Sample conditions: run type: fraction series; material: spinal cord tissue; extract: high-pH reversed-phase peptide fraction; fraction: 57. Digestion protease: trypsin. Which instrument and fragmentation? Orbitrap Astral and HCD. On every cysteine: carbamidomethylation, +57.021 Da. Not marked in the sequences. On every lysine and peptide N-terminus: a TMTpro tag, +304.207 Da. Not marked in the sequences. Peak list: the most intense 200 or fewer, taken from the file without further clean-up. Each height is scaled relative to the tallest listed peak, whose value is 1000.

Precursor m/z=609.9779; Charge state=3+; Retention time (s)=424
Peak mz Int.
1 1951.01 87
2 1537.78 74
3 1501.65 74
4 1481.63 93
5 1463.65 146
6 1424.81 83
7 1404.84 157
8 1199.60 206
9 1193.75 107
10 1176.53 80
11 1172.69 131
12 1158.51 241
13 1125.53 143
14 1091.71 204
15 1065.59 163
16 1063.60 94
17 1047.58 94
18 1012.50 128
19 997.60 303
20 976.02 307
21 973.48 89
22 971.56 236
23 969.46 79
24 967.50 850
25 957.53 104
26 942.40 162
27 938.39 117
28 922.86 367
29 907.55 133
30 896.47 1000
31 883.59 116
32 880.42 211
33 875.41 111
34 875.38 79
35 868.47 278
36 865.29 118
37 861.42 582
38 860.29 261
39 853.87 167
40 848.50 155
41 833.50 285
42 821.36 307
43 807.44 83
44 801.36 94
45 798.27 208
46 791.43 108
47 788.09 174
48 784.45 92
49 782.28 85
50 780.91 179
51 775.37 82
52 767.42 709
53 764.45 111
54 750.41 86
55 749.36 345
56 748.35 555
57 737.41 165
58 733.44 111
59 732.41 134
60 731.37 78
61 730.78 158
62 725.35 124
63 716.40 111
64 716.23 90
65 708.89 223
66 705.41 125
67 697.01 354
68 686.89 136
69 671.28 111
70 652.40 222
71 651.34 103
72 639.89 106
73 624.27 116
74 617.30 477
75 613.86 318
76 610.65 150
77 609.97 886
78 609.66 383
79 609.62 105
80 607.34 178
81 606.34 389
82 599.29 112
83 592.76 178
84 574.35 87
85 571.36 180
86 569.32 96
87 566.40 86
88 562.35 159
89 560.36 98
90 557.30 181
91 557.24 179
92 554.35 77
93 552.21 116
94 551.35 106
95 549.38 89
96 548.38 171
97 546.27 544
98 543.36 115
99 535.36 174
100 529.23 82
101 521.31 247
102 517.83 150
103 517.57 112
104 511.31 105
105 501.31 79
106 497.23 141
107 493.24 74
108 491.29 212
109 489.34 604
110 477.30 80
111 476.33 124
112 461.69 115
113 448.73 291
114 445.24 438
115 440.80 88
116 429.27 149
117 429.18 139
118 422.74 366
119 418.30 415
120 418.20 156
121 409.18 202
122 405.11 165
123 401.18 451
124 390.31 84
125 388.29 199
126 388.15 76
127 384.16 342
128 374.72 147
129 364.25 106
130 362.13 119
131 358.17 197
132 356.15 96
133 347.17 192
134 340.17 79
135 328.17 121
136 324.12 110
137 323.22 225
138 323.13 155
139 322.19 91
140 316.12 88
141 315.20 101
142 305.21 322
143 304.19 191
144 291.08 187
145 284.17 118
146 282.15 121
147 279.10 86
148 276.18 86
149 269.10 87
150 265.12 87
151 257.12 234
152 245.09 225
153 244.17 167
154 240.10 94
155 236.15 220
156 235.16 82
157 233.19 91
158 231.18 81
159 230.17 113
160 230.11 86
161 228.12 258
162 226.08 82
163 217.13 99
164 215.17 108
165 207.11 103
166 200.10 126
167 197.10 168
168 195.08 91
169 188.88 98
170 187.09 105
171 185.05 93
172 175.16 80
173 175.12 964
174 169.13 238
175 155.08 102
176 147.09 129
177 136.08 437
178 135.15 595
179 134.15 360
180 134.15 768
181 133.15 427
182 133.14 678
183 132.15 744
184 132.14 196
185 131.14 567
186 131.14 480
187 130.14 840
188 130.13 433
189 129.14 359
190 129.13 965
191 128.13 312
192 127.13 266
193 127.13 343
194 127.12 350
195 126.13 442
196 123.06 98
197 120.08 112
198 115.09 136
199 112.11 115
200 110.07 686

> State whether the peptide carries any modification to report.
No, none to report.

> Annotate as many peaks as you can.
175.12 y1 +R, 418.20 y3 +QD, 546.27 y4 +Q, 617.30 y5 +A, 748.35 y6 +M, 861.42 y7 +I, 1176.53 y10 +DEA, 418.30 b1 +L, 489.34 b2 +A, 652.40 b3 +Y, 767.42 b4 +D, 896.47 b5 +E, 967.50 b6 +A, 401.18 y3-NH3, 529.23 y4-NH3, 265.12 y4-NH3 2+, 599.29 y5-H2O, 1158.51 y10-H2O, 390.31 a1, 868.47 a5, 609.97 p 3+, 136.08 imm Y, 305.21 cleaved tag, 126.13 reporter ion, 127.12 reporter ion, 127.13 reporter ion, 127.13 reporter ion, 128.13 reporter ion, 129.13 reporter ion, 129.14 reporter ion, 130.13 reporter ion, 130.14 reporter ion, 131.14 reporter ion, 131.14 reporter ion, 132.14 reporter ion, 132.15 reporter ion, 133.14 reporter ion, 133.15 reporter ion, 134.15 reporter ion, 134.15 reporter ion, 135.15 reporter ion, 749.36 y6 M+1

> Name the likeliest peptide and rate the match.
LAYDEAIMAQQDR - 99%

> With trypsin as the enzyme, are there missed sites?
Count: 0.

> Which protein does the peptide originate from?
Ubiquitin thioesterase OTUB1 (OTUB1, Q96FW1), residues 24 to 36.

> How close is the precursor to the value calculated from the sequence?
The expected m/z is 609.9792, making the error -2.1 ppm.